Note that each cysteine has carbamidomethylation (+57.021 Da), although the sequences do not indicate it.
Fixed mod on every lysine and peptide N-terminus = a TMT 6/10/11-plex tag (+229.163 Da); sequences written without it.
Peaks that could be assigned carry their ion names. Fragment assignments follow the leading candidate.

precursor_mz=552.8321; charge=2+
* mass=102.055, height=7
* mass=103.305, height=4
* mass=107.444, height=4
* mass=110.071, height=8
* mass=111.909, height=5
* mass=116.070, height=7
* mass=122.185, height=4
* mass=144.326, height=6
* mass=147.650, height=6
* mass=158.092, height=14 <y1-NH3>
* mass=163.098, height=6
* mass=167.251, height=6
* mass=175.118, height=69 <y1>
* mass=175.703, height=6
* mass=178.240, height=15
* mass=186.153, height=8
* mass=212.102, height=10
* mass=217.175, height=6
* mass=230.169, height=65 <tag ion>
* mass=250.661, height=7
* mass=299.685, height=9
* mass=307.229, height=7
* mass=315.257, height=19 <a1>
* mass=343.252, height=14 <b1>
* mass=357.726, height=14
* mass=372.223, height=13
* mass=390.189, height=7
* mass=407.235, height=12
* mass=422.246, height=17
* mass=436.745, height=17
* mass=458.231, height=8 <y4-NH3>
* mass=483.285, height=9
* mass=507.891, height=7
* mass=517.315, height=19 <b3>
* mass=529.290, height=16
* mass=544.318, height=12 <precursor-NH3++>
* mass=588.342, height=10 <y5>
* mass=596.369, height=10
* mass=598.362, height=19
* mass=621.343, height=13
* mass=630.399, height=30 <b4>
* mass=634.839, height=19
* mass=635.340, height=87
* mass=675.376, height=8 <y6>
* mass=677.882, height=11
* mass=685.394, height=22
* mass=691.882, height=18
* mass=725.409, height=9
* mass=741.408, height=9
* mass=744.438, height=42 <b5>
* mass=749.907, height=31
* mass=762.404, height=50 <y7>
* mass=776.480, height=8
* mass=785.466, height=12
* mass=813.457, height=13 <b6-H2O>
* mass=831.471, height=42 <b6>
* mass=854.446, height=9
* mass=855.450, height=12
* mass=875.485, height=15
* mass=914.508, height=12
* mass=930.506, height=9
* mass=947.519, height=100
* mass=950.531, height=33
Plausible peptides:
#1 ISSLNSVR 99%
Modified residues: only the fixed ones
Chemical formula: C44[13C]4H86N13[15N]O15
Precursor mass error: -0.5 ppm
Share of listed intensity explained: 37%
Bond coverage: 7 of 7
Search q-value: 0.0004
Protein match: acetyl-CoA carboxylase (ACACB, A0ABI8AE72)
Location: 1870-1877
Taxon: Felis catus
Precursor neutral mass: 1103.650 Da
Residues whose order the peaks leave open: none

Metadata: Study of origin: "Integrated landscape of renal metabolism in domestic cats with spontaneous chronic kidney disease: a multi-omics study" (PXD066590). Organism(s): Felis catus. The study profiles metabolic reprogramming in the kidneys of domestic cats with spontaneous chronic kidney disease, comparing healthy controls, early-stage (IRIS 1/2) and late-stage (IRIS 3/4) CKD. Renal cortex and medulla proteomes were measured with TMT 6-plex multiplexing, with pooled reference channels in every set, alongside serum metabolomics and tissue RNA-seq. Experimental condition: material: kidney medulla. Protease used: trypsin. The peptides were measured on Orbitrap Fusion Lumos.